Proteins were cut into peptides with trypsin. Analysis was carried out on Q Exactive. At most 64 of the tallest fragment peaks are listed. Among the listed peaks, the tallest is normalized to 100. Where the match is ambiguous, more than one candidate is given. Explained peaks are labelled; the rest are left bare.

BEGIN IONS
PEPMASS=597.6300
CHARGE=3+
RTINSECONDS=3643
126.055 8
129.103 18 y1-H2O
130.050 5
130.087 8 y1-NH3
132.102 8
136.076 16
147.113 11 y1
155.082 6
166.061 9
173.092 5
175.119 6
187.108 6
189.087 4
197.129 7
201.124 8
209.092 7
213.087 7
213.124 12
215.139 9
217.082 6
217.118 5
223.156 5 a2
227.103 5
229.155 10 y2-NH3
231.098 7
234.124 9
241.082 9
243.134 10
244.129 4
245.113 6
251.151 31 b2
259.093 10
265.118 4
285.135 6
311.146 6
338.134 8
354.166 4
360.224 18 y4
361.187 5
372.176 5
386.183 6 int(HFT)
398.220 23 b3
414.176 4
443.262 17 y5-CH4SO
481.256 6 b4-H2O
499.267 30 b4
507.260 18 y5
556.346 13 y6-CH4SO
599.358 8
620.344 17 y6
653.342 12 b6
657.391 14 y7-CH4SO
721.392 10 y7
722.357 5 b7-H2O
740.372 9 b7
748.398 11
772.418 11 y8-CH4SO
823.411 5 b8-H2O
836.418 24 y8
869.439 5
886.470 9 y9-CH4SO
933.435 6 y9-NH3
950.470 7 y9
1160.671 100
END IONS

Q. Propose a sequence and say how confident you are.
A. {"IHFTPGSTNDTIM(ox)GGVK": "99%"}

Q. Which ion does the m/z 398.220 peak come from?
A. m/z 398.220, ion b3, the first 3 residues (IHF), charge 1+.

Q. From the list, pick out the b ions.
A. b2, b3, b4, b6 and b7.

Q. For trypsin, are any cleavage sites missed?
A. The peptide contains none.